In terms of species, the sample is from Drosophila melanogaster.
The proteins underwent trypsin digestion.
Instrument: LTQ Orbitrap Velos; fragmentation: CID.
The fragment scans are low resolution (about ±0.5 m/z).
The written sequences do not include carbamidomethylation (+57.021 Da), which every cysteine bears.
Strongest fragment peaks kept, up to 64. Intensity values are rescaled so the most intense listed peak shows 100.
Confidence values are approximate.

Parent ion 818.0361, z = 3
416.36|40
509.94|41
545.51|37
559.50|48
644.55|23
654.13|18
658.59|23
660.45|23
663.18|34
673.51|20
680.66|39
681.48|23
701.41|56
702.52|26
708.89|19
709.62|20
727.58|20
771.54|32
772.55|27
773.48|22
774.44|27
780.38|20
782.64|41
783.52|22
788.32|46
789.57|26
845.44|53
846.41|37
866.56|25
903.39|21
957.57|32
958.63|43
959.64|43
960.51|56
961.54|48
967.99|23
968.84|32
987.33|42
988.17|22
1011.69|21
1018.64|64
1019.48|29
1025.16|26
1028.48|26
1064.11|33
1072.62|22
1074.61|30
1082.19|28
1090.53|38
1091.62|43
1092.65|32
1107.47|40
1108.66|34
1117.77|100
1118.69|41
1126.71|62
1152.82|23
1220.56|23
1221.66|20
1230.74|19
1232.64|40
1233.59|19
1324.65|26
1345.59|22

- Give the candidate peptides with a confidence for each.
    TVAEYYAEYAALFDGSGNNPGDK [almost certain]

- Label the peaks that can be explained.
  416.36 is y4 | 701.41 is y7 | 788.32 is y8 | 845.44 is y9 | 960.51 is y10 | 1107.47 is y11 | 1220.56 is y12 | 1126.71 is y21²⁺ | 1090.53 is b9 | 1232.64 is b11 | 1082.19 is y20-H2O²⁺ | 780.38 is b7-H2O | 1072.62 is b9-H2O | 1345.59 is b12 or y14-NH3 | 702.52 is y7 isotope | 1108.66 is y11 isotope | 1221.66 is y12 isotope | 1233.59 is b11 isotope